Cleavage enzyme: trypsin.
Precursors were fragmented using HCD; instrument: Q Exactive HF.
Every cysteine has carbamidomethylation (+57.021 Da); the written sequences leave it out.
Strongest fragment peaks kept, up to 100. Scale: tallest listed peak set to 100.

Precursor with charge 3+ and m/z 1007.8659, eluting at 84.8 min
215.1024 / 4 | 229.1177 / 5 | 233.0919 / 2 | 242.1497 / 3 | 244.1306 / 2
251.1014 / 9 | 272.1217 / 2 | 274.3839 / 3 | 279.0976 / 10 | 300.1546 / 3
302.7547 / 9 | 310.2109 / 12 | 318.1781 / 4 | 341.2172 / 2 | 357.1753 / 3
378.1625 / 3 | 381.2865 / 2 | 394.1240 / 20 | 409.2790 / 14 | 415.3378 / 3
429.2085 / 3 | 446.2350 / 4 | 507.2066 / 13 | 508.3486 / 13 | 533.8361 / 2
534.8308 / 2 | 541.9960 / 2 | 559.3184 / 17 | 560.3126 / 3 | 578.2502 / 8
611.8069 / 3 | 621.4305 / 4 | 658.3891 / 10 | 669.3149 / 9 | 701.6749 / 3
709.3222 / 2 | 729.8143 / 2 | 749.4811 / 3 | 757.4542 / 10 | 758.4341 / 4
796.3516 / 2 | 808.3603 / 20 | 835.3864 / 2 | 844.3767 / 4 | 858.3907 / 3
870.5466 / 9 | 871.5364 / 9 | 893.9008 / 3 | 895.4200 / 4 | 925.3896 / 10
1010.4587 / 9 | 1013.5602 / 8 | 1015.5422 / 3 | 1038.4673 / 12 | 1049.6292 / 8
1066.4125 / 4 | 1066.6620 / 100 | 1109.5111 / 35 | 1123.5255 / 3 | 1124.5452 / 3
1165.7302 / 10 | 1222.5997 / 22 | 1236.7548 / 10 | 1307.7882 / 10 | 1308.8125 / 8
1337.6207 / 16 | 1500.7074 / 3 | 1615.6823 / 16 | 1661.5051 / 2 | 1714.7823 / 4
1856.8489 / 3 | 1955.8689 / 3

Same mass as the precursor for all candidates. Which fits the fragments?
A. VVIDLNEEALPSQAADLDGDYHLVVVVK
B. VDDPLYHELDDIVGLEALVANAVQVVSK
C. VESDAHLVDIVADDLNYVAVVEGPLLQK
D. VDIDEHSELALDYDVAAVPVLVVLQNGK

D = VDIDEHSELALDYDVAAVPVLVVLQNGK. Matching b and y ions: 0 for A, 1 for B, 2 for C and 25 for D.

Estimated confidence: very strong
Matched peaks:
318.1781	y(3)+
446.2350	y(4)+
559.3184	y(5)+
658.3891	y(6)+
757.4542	y(7)+
870.5466	y(8)+
1066.6620	y(10)+
533.8361	y(10)++
1165.7302	y(11)+
1236.7548	y(12)+
1307.7882	y(13)+
215.1024	b(2)+
709.3222	b(6)+
796.3516	b(7)+
925.3896	b(8)+
1038.4673	b(9)+
1109.5111	b(10)+
1222.5997	b(11)+
611.8069	b(11)++
1337.6207	b(12)+
669.3149	b(12)++
1500.7074	b(13)+
808.3603	b(14)++
1714.7823	b(15)+
1856.8489	b(17)+
429.2085	y(4)-NH3+
1049.6292	y(10)-NH3+
229.1177	internal-DI
242.1497	internal-LQ
251.1014	internal-DY-CO
279.0976	internal-DY
300.1546	internal-ALD
310.2109	internal-PVL
341.2172	internal-VLQ
357.1753	internal-DVAA
394.1240	internal-DYD
409.2790	internal-VPVL
507.2066	internal-LDYD
508.3486	internal-PVLVV
621.4305	internal-PVLVVL